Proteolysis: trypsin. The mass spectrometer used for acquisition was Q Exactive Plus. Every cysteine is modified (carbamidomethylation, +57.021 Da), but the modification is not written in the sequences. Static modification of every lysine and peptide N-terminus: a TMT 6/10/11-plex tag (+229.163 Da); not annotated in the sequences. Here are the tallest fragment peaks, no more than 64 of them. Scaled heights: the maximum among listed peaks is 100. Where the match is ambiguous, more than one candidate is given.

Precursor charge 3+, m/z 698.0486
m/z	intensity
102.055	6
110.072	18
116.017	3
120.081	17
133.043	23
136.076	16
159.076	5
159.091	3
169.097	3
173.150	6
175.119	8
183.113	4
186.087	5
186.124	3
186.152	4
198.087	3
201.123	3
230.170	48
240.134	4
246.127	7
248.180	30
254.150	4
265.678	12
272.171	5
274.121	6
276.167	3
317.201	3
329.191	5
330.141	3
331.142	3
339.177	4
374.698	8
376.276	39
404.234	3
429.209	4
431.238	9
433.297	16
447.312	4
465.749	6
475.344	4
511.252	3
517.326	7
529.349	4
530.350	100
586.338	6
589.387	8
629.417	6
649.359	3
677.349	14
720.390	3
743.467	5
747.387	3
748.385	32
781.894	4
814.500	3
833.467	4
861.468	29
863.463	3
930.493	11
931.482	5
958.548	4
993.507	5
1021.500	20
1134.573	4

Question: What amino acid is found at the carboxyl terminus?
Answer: Lysine, written K.

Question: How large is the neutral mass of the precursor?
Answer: Applying (m/z − 1.00728) × 3 yields 2091.124 Da.

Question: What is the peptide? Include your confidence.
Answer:
1. SSLCALCIGSANVPGK, probability 0.99

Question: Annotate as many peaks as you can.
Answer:
* 133.043 = C(cam) immonium
* 159.076 = internal SA
* 183.113 = internal SL-H2O
* 186.087 = internal AN
* 201.123 = internal SL
* 230.170 = whole tag
* 246.127 = internal LC-CO
* 254.150 = internal VPG
* 265.678 = y3++
* 274.121 = internal LC
* 317.201 = b1
* 330.141 = internal GSAN
* 331.142 = internal CIG
* 376.276 = y1
* 404.234 = b2
* 433.297 = y2
* 530.350 = y3
* 629.417 = y4
* 677.349 = b4
* 720.390 = a5
* 743.467 = y5
* 748.385 = b5
* 814.500 = y6
* 861.468 = b6
* 958.548 = y8
* 993.507 = a7
* 1021.500 = b7

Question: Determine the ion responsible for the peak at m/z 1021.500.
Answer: m/z 1021.500: b7, the first 7 residues (SSLCALC), charge 1+.

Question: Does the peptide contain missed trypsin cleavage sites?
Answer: No missed sites.